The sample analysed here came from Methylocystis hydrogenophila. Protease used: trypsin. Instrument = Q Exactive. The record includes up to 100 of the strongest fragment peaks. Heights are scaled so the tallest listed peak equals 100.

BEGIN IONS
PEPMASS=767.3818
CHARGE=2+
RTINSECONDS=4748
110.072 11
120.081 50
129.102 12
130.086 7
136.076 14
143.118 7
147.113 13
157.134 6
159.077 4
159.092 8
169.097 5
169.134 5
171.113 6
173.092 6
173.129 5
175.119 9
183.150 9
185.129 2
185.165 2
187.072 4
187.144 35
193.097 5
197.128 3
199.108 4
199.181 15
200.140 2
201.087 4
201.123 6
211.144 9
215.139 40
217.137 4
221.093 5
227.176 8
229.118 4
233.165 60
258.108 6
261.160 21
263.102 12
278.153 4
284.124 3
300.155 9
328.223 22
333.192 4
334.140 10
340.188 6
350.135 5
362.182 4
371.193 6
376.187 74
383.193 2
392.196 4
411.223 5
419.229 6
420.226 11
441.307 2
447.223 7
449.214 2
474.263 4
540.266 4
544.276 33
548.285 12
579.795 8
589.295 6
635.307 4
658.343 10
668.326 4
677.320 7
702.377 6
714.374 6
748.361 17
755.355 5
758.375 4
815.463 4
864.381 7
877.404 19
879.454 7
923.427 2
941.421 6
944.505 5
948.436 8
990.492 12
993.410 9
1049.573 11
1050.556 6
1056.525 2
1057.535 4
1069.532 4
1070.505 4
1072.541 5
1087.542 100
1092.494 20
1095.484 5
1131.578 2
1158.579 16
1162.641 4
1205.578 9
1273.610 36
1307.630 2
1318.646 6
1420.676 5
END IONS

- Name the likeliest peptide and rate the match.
  - LFDAPLEAEQSWK (99%)

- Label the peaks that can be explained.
  120.081 is immonium F, 129.102 is y1-H2O, 130.086 is y1-NH3, 147.113 is y1, 159.077 is internal DA-CO, 159.092 is immonium W, 169.097 is internal AP, 173.092 is internal EA-CO, 183.150 is internal PL-CO, 187.072 is internal DA, 201.087 is internal EA, 211.144 is internal PL, 233.165 is a2, 258.108 is internal EQ, 261.160 is b2, 263.102 is internal FD, 284.124 is internal DAP, 333.192 is y2, 334.140 is internal FDA, 340.188 is internal PLE, 376.187 is b3, 411.223 is internal APLE, 419.229 is a4, 420.226 is y3, 447.223 is b4, 540.266 is internal PLEAE, 544.276 is b5, 548.285 is y4, 579.795 is y10^2, 668.326 is internal PLEAEQ, 677.320 is y5, 748.361 is y6, 758.375 is parent-H2O^2, 877.404 is y7, 990.492 is y8, 1069.532 is y9-H2O, 1070.505 is y9-NH3, 1087.542 is y9, 1158.579 is y10, 1273.610 is y11, 1420.676 is y12

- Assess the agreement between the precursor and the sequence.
  The deviation from the calculated m/z of 767.3828 is -1.3 ppm.

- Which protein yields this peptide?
  Uncharacterized protein (F7D13_15980, A0ABX6EL35, Methylocystis rosea), residues 162 to 174; it is shared, with other genes numbering 1.

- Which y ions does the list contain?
  y1, y2, y3, y4, y5, y6, y7, y8, y9, y10, y11 and y12.